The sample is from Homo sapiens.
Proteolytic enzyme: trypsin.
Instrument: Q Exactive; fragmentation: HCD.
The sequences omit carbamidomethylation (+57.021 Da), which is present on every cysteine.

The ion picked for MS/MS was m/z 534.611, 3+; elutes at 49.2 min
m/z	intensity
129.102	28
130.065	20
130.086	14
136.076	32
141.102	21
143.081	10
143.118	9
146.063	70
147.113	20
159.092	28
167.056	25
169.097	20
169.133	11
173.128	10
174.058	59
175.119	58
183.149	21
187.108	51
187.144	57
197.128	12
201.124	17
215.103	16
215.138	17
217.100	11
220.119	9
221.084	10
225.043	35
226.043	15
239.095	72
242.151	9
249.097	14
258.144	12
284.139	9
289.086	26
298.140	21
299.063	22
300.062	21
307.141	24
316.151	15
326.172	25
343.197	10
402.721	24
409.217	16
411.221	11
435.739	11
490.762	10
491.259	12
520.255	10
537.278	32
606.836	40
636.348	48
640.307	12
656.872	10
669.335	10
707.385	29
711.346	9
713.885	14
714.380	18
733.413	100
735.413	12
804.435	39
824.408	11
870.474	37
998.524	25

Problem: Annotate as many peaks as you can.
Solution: 175.119 [y1 +R], 409.217 [y3 +SF], 537.278 [y4 +Q], 636.348 [y5 +V], 707.385 [y6 +A], 804.435 [y7 +P], 402.721 [y7^2], 326.172 [b3 +PID], 640.307 [b6 +WGA], 711.346 [b7 +A], 520.255 [y4-17], 183.149 [a2], 159.092 [imm(W)]

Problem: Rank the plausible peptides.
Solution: PIDWGAASPAVQSFR
Probability correct: 99%

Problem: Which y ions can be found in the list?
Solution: y1, y3, y4, y5, y6 and y7.

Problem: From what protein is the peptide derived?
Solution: Gamma-crystallin S (CRYGS, P22914), residues 160 to 174.

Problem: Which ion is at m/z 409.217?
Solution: The peak at m/z 409.217 is assigned to y3, which represents the last 3 residues (SFR), charge 1+.